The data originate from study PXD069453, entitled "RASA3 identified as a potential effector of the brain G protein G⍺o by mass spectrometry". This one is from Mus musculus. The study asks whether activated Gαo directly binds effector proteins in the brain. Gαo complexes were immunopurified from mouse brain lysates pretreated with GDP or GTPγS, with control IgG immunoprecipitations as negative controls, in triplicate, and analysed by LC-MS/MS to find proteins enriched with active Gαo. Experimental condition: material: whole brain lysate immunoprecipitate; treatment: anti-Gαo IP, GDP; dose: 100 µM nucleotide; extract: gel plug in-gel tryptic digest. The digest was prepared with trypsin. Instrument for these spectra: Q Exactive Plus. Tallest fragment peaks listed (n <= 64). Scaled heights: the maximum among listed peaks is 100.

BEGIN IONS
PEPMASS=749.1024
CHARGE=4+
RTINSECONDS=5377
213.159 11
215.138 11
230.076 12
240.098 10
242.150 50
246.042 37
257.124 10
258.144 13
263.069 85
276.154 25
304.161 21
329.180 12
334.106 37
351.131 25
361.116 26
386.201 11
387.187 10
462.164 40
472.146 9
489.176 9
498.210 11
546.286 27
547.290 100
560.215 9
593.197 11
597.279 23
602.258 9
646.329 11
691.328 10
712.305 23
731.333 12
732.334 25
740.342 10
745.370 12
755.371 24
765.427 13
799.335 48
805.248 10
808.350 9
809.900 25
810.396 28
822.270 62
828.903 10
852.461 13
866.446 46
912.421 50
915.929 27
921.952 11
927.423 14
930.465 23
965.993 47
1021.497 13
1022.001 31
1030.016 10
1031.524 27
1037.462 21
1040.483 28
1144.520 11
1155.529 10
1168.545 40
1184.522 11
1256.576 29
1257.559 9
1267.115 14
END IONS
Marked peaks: 258.144 y2-H2O; 263.069 b2; 276.154 y2; 334.106 b3; 361.116 internal MND; 386.201 y3-H2O; 387.187 y3-NH3; 462.164 b4; 489.176 internal QMND; 593.197 b5; 646.329 y5; 745.370 y12 2+; 805.248 b7-NH3; 809.900 y13 2+; 810.396 y13 2+ 13C; 822.270 b7; 866.446 y14 2+; 921.952 y15-NH3 2+; 930.465 y15 2+; 965.993 y16 2+; 1021.497 y17-NH3 2+; 1030.016 y17 2+; 1031.524 y8; 1037.462 b18-H2O 2+
Candidates: {"DM(+15.99)AQMNDLQAQIEESNKEKQELQEK": "almost certain, 99%"}
Modifications: oxidation on M2 | Elemental formula: C121H201N35O49S2 | Share of listed intensity explained: 42% | Backbone bonds with an ion: 14 of 24 | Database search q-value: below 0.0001 | Organism: Mus musculus | Precursor neutral mass: 2992.380 Da
Likely also present: SLQQQLSDVC(+57.02)YR (2+, m/z 748.86): 329.180 b3; 498.210 y3; 597.279 y4; 712.305 y5; 799.335 y6; 912.421 y7; 1040.483 y8; 1168.545 y9